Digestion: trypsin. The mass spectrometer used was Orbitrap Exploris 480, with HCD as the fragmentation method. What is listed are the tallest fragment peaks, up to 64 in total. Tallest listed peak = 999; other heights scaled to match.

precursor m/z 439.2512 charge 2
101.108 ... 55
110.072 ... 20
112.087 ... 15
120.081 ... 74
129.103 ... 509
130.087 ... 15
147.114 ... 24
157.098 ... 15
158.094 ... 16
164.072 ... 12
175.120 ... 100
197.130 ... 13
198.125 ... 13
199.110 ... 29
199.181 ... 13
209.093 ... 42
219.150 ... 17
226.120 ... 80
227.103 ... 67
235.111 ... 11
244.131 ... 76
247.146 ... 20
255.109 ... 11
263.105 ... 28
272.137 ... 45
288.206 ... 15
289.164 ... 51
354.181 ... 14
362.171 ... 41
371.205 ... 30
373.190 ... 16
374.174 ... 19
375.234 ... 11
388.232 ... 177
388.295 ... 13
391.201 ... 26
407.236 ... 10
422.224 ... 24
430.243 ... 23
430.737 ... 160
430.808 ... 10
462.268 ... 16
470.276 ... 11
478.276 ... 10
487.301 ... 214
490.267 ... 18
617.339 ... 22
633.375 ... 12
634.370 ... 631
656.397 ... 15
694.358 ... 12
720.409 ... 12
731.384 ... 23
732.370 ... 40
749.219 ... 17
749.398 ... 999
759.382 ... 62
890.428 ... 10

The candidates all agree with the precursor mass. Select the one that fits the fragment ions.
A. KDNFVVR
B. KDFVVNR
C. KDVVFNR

B; KDFVVNR. Counting the matched b and y ions gives 4 for A, 9 for B and 5 for C.

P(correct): 99%
Peak labels: 101.11 [a1]; 112.09 [R-NH3 immonium]; 120.08 [F immonium]; 158.09 [y1-NH3]; 175.12 [y1]; 219.15 [int(FV-CO)]; 226.12 [b2-H2O]; 227.10 [b2-NH3]; 235.11 [int(DF-CO)]; 244.13 [b2]; 247.15 [int(FV)]; 263.11 [int(DF)]; 272.14 [y2-NH3]; 289.16 [y2]; 362.17 [int(DFV)]; 371.21 [y3-NH3]; 373.19 [b3-H2O]; 374.17 [b3-NH3]; 388.23 [y3]; 391.20 [b3]; 430.24 [prec-H2O++]; 430.74 [prec-NH3++]; 470.28 [y4-NH3]; 487.30 [y4]; 490.27 [b4]; 617.34 [y5-NH3]; 634.37 [y5]; 731.38 [y6-H2O]; 732.37 [y6-NH3]; 749.40 [y6]